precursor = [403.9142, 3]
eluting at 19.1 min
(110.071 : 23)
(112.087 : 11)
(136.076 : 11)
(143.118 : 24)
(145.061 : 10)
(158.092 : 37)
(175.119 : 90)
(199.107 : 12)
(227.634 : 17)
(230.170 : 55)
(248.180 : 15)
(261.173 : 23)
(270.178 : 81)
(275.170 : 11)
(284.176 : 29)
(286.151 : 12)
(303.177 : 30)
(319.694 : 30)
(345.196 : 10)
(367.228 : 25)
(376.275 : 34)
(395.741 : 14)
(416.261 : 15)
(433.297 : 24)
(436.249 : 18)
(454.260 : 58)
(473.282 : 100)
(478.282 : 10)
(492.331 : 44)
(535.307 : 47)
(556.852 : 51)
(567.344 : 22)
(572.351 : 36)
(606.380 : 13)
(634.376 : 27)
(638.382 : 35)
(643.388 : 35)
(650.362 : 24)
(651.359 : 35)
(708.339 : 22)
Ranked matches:
* [+229.1629]-HSIAVGIGAR: 99%
Modified residues: a TMT 6/10/11-plex tag on the N-terminus; Calculated mass: 1208.7192 Da; Error: +1.3 ppm; Share of listed intensity explained: 63%; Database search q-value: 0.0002; Source protein: HDOD domain-containing protein (DQK91_14645, A0A6P1ZI06); Protein positions: 288-297; Protein's organism: Oceanidesulfovibrio marinus; Neutral mass: 1208.721 Da; Order not fixed by the main ion series: G8-A9
Peak annotations: H immonium 110.071 | R-NH3 immonium 112.087 | y1-NH3 158.092 | y1 175.119 | b2++ 227.634 | cleaved tag 230.170 | internal VGI 270.178 | b3-H2O++ 275.170 | b3++ 284.176 | y3-NH3 286.151 | y3 303.177 | b4++ 319.694 | b1 367.228 | y4 416.261 | b2-H2O 436.249 | b2 454.260 | y5 473.282 | b3 567.344 | y6 572.351 | b4 638.382 | y7 643.388

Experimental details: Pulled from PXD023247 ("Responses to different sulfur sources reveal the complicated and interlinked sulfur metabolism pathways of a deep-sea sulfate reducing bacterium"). Source species: Oceanidesulfovibrio marinus. Sample conditions: run type: fraction series; strain: CS1; material: cells. enzyme=trypsin. Tandem mass spectra were obtained on Q Exactive Plus by means of HCD fragmentation.